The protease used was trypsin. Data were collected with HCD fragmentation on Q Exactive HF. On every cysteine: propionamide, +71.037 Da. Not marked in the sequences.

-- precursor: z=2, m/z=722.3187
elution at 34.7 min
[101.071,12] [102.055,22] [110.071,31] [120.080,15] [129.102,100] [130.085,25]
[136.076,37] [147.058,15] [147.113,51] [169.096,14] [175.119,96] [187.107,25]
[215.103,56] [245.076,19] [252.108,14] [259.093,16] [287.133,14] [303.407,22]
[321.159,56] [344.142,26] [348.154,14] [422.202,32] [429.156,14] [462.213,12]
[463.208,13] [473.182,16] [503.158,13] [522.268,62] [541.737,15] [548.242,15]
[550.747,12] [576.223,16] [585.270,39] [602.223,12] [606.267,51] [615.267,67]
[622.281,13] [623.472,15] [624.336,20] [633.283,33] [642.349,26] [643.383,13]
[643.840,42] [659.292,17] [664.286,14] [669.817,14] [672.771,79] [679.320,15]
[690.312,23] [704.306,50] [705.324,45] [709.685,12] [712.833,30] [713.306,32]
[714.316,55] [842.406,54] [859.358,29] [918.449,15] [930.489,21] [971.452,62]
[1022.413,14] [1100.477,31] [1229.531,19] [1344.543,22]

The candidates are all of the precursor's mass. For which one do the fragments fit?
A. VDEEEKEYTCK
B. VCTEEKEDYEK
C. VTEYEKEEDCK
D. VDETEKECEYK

Option A.

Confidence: 99%
Peaks accounted for: E immonium 102.055, y1-H2O 129.102, y1-NH3 130.085, Y immonium 136.076, y1 147.113, a2 187.107, b2 215.103, DE internal 245.076, EE internal 259.093, y2 321.159, b3 344.142, y3 422.202, b4 473.182, DEEE internal 503.158, y8-H2O++ 541.737, y8++ 550.747, y4 585.270, b5 602.223, y9-H2O++ 606.267, y9++ 615.267, y10++ 672.771, precursor-H2O++ 713.306, y5 714.316, y6 842.406, b7 859.358, y7 971.452, b8 1022.413, y8 1100.477, y9 1229.531, y10 1344.543